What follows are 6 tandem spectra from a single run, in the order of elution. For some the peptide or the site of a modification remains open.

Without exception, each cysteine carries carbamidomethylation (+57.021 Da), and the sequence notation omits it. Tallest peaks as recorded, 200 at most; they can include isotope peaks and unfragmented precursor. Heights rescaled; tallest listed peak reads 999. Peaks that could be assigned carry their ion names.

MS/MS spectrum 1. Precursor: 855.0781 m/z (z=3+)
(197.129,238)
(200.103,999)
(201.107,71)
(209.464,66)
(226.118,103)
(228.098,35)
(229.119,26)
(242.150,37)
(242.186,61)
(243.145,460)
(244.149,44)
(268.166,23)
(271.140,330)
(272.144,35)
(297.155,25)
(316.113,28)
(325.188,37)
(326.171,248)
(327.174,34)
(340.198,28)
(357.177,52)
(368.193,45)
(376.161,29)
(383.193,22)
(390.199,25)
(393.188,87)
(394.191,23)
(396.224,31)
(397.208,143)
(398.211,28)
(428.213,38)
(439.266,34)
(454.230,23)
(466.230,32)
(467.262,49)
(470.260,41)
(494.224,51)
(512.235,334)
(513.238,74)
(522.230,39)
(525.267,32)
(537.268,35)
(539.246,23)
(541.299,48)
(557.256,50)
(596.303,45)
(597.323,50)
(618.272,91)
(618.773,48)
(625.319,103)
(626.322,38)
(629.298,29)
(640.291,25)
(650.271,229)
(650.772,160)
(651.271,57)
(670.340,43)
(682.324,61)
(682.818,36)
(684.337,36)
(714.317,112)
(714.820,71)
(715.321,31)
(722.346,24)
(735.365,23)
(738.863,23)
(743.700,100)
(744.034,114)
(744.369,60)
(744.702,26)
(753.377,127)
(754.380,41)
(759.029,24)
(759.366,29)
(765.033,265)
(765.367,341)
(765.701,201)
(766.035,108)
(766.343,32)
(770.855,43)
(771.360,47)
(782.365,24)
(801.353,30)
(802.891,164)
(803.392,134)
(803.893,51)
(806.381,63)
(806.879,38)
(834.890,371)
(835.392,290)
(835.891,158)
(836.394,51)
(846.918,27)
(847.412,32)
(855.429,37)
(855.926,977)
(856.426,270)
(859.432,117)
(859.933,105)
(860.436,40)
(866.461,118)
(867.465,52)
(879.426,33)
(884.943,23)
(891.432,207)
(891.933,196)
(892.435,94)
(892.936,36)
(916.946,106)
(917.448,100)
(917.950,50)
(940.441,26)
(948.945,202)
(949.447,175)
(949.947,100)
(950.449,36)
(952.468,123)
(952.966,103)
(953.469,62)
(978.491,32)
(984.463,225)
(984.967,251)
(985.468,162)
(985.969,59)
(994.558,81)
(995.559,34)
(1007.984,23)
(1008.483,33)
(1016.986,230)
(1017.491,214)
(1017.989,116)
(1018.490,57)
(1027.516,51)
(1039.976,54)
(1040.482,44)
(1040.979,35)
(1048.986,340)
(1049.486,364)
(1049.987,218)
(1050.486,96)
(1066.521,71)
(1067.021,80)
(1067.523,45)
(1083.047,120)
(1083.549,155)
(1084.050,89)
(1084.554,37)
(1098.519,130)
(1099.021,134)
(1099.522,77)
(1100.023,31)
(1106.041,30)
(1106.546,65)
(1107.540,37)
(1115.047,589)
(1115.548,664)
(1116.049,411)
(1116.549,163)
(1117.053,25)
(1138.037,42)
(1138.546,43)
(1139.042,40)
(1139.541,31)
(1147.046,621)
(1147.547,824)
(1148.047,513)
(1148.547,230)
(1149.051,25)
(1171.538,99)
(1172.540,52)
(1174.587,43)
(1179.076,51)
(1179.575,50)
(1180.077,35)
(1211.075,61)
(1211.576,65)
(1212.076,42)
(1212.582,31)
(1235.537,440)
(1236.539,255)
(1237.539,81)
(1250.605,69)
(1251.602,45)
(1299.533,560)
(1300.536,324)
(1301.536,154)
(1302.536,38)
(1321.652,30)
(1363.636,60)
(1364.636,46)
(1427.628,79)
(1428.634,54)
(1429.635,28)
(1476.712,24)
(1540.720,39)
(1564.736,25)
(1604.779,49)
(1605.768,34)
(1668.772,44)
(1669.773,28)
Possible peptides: no reliable match

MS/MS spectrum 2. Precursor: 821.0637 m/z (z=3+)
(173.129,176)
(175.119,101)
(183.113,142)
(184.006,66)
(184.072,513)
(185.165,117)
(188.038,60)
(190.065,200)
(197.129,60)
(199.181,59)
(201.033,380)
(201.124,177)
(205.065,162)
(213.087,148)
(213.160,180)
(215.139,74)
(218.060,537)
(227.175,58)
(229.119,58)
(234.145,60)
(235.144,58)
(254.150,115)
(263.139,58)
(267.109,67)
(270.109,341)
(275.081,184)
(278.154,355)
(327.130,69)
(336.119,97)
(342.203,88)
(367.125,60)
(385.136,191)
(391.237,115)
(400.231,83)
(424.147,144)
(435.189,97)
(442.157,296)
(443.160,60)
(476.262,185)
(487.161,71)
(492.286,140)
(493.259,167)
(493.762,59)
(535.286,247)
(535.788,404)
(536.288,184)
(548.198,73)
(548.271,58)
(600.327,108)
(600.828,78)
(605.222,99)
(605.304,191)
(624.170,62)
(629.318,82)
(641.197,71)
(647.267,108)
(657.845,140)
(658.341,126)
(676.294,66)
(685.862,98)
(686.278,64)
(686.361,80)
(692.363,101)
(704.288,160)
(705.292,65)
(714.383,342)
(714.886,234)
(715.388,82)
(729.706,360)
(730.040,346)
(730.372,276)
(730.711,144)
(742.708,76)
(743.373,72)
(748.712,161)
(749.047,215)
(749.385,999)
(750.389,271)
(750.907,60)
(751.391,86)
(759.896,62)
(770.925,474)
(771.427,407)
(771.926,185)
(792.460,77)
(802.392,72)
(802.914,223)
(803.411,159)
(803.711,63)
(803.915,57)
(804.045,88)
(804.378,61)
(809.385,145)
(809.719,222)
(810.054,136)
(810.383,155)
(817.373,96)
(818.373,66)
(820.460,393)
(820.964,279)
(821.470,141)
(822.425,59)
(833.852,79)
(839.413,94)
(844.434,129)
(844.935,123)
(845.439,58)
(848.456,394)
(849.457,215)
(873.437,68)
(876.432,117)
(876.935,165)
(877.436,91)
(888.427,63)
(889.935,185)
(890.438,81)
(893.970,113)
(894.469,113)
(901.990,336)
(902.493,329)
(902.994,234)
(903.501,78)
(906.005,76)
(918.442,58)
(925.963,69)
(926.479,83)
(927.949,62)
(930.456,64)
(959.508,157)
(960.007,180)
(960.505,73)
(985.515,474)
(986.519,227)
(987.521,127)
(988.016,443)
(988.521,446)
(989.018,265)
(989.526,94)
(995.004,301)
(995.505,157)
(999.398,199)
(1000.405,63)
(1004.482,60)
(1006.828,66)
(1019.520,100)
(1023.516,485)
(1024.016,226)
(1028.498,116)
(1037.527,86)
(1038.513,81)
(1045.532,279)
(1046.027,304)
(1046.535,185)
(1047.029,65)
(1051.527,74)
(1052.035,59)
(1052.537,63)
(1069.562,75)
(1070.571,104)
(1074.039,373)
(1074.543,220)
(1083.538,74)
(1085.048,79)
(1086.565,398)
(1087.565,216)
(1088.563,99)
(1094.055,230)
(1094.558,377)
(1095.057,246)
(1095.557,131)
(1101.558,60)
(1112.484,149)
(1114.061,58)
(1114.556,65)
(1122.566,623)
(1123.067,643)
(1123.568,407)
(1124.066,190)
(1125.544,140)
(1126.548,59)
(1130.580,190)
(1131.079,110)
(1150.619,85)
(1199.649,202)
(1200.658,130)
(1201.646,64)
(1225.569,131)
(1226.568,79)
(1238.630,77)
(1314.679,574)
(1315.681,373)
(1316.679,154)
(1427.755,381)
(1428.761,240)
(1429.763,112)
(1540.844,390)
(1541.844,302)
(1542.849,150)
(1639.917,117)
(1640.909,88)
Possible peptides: no confident match
A peptide near this m/z would explain some peaks: HMGWTEAADLIISSM(ox)EQSILSK, charge 3, m/z 821.73; its peaks: 234.15 y2; 999.40 b9; 1038.51 y9; 1112.48 b10; 1125.54 y10; 1225.57 b11; 1238.63 y11

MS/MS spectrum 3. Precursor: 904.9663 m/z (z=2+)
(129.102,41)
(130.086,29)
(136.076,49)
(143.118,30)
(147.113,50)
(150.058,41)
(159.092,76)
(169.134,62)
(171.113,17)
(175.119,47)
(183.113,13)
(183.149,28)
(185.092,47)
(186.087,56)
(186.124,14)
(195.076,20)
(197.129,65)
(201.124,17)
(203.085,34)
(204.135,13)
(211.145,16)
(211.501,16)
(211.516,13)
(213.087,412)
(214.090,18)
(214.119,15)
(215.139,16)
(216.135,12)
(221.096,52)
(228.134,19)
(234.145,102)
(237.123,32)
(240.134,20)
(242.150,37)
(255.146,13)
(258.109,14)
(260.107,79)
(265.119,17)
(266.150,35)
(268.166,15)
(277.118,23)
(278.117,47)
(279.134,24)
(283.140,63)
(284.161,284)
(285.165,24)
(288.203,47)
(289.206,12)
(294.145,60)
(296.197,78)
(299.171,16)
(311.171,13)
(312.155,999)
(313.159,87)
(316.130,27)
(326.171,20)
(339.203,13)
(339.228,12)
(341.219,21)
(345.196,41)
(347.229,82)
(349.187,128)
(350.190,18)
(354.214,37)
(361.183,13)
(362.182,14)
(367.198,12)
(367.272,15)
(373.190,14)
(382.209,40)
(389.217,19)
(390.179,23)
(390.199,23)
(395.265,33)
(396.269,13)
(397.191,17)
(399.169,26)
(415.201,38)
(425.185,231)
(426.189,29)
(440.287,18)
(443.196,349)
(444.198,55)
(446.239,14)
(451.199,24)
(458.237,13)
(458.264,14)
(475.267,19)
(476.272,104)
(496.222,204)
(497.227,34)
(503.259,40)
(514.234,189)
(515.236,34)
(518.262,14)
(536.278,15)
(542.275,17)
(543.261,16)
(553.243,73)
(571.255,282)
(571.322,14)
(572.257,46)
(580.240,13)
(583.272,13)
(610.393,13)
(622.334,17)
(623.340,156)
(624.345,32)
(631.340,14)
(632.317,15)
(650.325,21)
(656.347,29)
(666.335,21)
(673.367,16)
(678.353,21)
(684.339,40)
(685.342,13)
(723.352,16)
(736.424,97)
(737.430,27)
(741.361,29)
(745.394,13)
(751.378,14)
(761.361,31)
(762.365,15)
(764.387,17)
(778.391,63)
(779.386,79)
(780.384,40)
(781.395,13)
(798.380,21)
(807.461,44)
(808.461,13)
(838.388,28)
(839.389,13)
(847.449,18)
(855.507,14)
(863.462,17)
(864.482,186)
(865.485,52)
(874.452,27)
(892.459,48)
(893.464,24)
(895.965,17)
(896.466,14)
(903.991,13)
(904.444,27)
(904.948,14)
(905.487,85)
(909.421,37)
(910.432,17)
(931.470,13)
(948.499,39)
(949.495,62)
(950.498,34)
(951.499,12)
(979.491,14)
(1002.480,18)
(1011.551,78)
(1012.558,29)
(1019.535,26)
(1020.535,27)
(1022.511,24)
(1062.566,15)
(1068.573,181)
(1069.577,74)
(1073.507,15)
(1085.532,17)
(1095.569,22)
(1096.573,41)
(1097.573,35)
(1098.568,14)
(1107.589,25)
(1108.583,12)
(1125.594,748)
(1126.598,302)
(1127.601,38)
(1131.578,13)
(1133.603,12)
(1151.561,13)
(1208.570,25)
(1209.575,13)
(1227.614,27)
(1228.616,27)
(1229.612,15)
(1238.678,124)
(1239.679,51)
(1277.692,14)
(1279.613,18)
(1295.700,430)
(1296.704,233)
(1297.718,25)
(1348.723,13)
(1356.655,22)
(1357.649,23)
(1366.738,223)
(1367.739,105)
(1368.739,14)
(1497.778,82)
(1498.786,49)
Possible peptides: no peptide assigned

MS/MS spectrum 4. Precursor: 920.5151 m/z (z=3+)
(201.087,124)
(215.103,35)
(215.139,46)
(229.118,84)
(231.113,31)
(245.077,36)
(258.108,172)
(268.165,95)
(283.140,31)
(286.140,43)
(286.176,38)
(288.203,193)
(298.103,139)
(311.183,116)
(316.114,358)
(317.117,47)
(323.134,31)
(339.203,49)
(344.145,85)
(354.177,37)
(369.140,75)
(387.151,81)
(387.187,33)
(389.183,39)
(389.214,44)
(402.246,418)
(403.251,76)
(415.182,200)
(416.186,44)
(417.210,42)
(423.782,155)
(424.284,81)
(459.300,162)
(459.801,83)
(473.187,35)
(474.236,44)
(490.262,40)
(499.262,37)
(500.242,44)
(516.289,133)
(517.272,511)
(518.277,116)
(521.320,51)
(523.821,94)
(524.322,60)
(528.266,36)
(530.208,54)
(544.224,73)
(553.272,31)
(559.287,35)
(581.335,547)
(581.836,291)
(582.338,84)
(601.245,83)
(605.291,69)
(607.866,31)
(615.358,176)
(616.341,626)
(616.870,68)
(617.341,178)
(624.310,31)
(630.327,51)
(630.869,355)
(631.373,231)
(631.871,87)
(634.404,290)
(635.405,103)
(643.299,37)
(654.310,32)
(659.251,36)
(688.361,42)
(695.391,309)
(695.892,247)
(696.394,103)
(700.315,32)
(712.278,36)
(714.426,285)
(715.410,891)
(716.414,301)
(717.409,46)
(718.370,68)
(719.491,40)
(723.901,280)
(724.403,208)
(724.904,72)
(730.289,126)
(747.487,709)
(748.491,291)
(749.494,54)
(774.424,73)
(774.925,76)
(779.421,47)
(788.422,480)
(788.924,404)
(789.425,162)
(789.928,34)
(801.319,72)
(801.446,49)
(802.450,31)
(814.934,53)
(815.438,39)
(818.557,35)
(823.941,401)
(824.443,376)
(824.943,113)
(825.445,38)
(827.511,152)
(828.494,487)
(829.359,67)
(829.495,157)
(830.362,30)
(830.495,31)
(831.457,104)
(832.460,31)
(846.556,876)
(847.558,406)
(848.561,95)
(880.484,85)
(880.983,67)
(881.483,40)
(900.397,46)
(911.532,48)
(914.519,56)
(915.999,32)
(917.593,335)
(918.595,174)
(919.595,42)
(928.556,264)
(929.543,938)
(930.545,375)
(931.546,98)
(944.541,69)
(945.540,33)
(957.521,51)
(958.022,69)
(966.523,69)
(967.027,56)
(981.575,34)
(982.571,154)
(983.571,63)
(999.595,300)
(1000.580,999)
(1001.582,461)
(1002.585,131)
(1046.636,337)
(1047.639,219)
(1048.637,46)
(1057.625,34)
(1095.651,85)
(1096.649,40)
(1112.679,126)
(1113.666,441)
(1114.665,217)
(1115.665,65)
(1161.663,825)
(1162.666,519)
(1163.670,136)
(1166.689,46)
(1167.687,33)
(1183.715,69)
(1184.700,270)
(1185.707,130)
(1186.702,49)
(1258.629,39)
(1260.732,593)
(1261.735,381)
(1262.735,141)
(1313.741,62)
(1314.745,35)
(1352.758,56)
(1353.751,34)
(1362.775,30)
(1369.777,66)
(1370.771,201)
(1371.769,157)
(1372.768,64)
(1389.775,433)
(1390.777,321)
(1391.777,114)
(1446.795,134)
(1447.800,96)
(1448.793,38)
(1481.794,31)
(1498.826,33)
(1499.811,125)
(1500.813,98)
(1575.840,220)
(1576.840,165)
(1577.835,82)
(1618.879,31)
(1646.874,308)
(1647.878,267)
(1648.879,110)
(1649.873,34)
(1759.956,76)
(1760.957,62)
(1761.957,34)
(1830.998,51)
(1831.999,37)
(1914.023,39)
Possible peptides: unidentified

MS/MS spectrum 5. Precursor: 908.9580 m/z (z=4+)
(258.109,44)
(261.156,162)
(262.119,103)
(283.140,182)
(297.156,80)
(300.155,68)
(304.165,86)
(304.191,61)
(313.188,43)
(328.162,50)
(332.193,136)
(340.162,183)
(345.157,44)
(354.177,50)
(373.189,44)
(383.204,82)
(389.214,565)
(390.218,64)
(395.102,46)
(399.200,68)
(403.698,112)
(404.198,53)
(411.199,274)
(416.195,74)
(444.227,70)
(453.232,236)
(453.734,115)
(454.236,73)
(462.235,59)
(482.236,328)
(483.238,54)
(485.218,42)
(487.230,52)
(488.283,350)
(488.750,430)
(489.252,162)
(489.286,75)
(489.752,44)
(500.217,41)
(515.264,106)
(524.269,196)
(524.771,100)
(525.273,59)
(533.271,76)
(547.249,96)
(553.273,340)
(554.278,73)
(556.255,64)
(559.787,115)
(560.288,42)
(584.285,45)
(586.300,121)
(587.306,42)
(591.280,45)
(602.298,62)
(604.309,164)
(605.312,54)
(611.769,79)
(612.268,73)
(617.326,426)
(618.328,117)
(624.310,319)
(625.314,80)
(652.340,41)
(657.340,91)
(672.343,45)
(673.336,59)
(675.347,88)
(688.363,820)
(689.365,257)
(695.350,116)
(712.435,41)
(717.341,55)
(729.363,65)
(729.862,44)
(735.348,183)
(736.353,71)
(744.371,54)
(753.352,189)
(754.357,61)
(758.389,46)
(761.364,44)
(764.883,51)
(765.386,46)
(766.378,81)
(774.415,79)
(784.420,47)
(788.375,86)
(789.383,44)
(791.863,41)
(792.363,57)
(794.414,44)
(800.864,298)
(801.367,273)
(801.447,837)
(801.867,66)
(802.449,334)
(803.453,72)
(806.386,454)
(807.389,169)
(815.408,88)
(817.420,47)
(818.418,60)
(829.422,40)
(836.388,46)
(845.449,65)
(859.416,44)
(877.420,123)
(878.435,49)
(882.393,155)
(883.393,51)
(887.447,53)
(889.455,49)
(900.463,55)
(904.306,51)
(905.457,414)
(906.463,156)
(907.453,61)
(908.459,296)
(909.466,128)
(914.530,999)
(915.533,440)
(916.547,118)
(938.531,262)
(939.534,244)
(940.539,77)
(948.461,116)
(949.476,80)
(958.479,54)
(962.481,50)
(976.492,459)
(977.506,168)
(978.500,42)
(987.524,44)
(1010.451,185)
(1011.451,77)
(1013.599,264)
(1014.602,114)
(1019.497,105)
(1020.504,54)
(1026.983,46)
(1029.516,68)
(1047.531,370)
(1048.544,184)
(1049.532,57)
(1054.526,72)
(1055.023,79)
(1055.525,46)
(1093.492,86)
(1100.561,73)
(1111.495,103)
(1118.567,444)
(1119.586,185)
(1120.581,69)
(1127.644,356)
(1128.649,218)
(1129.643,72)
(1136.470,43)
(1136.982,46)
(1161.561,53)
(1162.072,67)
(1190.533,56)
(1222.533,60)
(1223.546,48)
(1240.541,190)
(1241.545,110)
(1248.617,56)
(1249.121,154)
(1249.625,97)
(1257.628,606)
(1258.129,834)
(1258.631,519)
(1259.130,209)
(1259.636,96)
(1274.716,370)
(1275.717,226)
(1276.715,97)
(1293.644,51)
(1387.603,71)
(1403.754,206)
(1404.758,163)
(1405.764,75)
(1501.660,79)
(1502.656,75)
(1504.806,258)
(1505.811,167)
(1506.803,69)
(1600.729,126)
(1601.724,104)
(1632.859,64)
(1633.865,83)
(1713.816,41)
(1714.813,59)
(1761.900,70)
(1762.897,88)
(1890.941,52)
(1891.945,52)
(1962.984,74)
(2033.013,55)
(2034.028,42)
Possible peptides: not identified

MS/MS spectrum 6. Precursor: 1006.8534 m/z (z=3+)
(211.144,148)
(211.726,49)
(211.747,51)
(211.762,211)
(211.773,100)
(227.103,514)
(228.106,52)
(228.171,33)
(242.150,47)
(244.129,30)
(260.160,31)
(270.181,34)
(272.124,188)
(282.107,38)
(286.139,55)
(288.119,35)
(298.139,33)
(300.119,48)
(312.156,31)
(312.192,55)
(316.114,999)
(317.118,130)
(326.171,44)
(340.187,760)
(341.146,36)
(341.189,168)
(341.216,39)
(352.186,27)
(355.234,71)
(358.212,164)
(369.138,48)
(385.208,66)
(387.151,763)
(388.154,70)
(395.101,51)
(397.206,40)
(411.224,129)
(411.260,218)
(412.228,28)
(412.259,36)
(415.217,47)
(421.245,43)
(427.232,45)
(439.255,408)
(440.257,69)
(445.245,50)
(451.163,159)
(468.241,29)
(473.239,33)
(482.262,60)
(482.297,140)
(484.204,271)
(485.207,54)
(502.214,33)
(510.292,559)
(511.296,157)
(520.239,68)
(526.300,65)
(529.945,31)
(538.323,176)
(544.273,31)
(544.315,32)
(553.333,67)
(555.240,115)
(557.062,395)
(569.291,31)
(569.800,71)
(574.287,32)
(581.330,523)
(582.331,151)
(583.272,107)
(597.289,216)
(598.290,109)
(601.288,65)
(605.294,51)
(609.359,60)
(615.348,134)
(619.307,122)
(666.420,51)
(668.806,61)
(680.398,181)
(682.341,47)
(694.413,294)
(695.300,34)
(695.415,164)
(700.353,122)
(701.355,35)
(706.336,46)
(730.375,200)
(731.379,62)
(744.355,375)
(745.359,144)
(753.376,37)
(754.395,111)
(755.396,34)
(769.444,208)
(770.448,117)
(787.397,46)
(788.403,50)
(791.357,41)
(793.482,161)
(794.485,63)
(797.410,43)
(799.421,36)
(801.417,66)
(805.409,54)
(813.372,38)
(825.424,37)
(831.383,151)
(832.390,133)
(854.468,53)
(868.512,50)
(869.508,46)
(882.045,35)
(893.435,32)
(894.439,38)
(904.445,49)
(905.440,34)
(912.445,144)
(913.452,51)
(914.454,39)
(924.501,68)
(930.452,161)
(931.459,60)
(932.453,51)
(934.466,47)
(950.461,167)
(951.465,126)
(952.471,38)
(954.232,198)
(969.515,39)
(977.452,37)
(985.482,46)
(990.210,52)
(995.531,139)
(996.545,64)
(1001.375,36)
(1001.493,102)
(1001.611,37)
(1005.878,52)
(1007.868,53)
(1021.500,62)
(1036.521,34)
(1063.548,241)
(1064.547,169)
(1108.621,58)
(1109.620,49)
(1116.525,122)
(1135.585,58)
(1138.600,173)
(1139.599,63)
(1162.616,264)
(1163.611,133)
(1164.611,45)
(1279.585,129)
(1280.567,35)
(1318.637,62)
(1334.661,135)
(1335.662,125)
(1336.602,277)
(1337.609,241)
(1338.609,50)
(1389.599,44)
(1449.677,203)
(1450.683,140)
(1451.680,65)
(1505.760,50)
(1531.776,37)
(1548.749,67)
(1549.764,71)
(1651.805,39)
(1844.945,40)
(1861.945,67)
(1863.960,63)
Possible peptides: no confident match
A peptide near this m/z would explain some peaks: DAEAPIFSVADYGLVGDLNTVVPELVAALG, charge 3, m/z 1005.86; its peaks: 260.16 y3; 316.11 b3; 387.15 b4; 484.20 b5; 597.29 b6; 744.36 b7; 769.44 y8; 831.38 b8; 868.51 y9; 930.45 b9; 1001.49 b10; 1116.53 b11; 1279.59 b12; 1336.60 b13; 1548.75 b15

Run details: The sample material stems from Cupriavidus necator H16. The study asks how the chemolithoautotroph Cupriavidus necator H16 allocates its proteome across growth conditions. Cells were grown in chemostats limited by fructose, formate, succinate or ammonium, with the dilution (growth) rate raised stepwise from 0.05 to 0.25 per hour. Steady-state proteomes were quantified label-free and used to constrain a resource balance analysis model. Sample conditions: strain: H16 (DSM 428); genome: GCA_000009285.2; material: whole cells; setting: chemostat steady state; medium: minimal medium, ammonium limitation (fructose carbon source); dilution rate: 0.25 per hour. Peptides were generated by digestion with trypsin. Note that the data were acquired on Q Exactive HF with HCD fragmentation.